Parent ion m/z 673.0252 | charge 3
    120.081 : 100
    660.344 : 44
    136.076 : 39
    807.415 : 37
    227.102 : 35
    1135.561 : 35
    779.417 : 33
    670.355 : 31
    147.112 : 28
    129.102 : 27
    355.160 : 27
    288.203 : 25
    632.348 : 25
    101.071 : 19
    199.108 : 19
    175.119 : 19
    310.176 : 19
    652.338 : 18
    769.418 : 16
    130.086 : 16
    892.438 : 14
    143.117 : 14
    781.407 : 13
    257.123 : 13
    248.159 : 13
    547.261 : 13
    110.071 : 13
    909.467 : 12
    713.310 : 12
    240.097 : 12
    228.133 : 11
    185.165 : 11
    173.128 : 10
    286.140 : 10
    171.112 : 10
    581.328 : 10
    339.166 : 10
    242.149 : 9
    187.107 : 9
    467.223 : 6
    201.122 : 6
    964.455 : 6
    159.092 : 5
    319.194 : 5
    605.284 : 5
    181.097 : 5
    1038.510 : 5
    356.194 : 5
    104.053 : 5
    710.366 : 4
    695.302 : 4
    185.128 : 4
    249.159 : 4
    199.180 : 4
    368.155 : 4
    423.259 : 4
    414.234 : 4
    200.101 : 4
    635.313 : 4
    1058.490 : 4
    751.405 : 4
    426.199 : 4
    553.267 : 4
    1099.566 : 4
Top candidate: VSVQQQVIPEQAESAIYK (confident, 99%)
Calculated monoisotopic mass: 2016.0528 Da; Share of listed intensity explained: 39%; Bond coverage: 13 of 17; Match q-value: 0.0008; Observed mass: 2016.054 Da; Residues whose order the peaks leave open: V1-S2, V3-Q4, S14-A15
What each peak is: 101.071 = immonium Q, 129.102 = y1-H2O+, 130.086 = y1-NH3+, 136.076 = immonium Y, 147.112 = y1+, 187.107 = b2+, 310.176 = y2+, 355.160 = internal PEQ, 356.194 = internal VQQ, 414.234 = b4+, 423.259 = y3+, 426.199 = internal PEQA, 581.328 = y5+, 652.338 = b6-H2O+, 670.355 = b6+, 710.366 = y6+, 751.405 = b7-H2O+, 769.418 = b7+, 781.407 = y7+, 892.438 = y8-NH3+, 909.467 = y8+, 1038.510 = y9+, 1135.561 = y10+

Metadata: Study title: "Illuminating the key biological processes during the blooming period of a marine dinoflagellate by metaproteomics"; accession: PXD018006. The sample comes from Prorocentrum donghaiense. Trypsin digestion, Strata-X C18 desalting, high-pH reversed-phase fractionation into 10 fractions, each analysed twice by nano-LC-MS/MS on a Q Exactive HF, data-dependent top-30 acquisition, label-free. The proteins underwent trypsin digestion. Note that the data were acquired on Q Exactive HF with HCD fragmentation.